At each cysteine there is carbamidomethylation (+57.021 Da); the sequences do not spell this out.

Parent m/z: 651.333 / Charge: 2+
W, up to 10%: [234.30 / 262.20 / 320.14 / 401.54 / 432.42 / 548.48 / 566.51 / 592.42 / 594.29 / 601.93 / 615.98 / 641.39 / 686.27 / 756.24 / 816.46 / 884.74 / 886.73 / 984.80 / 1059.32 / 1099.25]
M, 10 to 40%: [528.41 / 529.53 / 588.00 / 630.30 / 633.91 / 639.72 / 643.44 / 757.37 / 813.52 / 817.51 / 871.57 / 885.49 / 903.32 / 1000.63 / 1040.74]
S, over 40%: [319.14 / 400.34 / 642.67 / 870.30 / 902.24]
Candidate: NFGIGGDIQPQR (confident)
Modified residues: none; Elemental formula: C56H88N18O18; Theoretical neutral mass: 1300.6524 Da; Share of listed intensity explained: 63%; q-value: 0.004
Interpreted peaks: {"y3": 400.34, "y4": 528.41, "y5": 641.39, "y7": 813.52, "y8": 870.30, "y10": 1040.74, "y11++": 594.29, "b2": 262.20, "b3": 319.14, "b4": 432.42, "b9": 902.24, "b8-NH3": 757.37, "b9-NH3": 885.49, "a2": 234.30, "prec-H2O++": 642.67, "y4 iso1": 529.53, "b9 iso1": 903.32}

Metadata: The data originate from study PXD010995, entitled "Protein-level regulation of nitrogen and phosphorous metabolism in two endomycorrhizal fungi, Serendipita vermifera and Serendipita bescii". The analysed material came from Serendipita vermifera MAFF 305830. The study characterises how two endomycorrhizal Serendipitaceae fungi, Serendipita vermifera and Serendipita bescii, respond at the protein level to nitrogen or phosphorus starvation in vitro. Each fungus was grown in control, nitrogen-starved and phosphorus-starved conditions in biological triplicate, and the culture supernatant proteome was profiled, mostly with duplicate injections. Digestion enzyme: trypsin. Fragments were measured at unit resolution, so match them within 0.5 m/z.